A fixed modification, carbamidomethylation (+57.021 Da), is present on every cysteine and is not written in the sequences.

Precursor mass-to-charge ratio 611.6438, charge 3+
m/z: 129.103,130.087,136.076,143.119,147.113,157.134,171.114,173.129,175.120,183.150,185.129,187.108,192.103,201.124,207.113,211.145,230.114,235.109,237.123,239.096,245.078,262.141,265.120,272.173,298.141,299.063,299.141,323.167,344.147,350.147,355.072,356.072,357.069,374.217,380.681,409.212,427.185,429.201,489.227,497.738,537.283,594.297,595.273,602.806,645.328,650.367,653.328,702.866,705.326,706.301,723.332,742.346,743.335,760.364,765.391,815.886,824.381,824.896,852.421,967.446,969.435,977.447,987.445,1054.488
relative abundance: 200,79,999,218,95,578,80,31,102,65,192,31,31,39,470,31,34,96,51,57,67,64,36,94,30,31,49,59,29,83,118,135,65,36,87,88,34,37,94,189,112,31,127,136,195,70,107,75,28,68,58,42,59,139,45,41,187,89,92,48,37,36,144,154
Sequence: AIEDVTPLPHN[Deamidated]GCRPR
Estimated confidence: 99%
Modified residues: deamidation on N11; Calculated monoisotopic mass: 1831.8999 Da; Precursor mass error: +5.3 ppm; Matched intensity: 37%; Residues the ladder does not order: A1-I2, E3-D4, P7-L8, P9-H10, G12-R14
Labelled peaks:
* 157.13 = a2
* 175.12 = y1
* 185.13 = b2
* 272.17 = y2
* 323.17 = y5^2
* 344.15 = internal EDV
* 350.15 = internal PHN[Deamidated]
* 380.68 = y6^2
* 429.20 = b4
* 489.23 = y8-NH3^2
* 497.74 = y8^2
* 537.28 = b10^2
* 594.30 = y10-NH3^2
* 602.81 = y10^2
* 645.33 = y5
* 653.33 = y11^2
* 702.87 = y12^2
* 743.34 = y6-NH3
* 760.36 = y6
* 815.89 = y14-H2O^2
* 824.90 = y14^2
* 977.45 = y8-NH3

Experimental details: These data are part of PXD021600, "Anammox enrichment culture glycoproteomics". Species in the dataset: Candidatus Kuenenia stuttgartensis and Candidatus Brocadia sapporoensis. The sample: material: enrichment culture biomass. Protease used: trypsin. Measured on Q Exactive (HCD).